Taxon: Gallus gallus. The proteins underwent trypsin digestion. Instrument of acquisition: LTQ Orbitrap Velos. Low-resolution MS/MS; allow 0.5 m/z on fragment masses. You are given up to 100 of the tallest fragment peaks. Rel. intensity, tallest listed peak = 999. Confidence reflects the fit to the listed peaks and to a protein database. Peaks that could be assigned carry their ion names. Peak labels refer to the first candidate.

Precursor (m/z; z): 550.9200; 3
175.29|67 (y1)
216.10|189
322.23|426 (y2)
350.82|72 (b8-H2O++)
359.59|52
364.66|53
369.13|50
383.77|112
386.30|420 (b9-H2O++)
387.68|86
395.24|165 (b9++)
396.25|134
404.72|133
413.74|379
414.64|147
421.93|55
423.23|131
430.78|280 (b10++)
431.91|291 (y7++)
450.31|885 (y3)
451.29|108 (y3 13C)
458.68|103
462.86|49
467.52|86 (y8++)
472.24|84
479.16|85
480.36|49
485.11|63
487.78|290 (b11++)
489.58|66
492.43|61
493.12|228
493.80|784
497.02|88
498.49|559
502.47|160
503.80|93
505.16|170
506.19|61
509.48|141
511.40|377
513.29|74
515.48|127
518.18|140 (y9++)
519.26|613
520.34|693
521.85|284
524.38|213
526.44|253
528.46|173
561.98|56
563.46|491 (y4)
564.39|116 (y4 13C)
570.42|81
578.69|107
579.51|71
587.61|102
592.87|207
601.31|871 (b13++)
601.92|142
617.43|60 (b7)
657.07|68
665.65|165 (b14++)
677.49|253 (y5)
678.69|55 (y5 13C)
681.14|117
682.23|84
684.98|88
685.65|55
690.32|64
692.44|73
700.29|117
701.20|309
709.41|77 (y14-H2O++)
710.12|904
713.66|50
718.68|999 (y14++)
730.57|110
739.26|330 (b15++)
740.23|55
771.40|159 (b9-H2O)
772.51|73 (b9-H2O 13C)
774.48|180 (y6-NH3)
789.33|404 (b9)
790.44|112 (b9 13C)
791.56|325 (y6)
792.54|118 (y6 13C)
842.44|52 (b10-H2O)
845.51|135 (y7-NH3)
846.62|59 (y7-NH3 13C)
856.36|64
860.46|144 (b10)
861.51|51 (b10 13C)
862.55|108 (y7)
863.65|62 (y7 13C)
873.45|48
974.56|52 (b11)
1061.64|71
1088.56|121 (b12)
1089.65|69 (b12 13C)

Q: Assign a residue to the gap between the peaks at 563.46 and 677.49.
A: It works out to 114.03, which fits asparagine (N) (residue mass 114.04).

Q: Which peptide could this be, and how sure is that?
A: SQGGGDDTAANNIQFR (near certain, 99%)

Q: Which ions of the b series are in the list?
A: b7, b9, b10, b11, b12, b13, b14 and b15.

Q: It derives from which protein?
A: Vitelline membrane outer layer protein 1 (VMO1, P41366), residues 114 to 129.